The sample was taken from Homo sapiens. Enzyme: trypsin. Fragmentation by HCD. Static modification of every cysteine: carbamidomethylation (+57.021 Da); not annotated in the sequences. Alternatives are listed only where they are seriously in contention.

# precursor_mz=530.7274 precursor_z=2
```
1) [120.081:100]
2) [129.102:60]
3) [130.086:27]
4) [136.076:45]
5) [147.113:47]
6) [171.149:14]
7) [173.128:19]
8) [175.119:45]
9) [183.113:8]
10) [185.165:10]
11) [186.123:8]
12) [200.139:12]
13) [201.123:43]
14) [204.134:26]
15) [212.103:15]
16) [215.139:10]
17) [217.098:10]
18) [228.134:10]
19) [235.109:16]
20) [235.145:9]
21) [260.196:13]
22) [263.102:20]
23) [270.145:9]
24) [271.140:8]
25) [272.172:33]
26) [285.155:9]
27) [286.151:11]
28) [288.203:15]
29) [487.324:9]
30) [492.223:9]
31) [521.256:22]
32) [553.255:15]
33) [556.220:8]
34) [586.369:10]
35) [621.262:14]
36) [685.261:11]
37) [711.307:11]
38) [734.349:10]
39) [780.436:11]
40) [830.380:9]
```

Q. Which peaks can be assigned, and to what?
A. imm. F at 120.08; y1 at 175.12; a2 at 235.11; b2 at 263.10; y4-CH4SO at 492.22; y4 at 556.22; y5-CH4SO at 621.26; y5 at 685.26; y6-CH4SO at 734.35

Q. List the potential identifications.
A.
* FDIEM(+15.99)SM(+15.99)R (confidence 99%)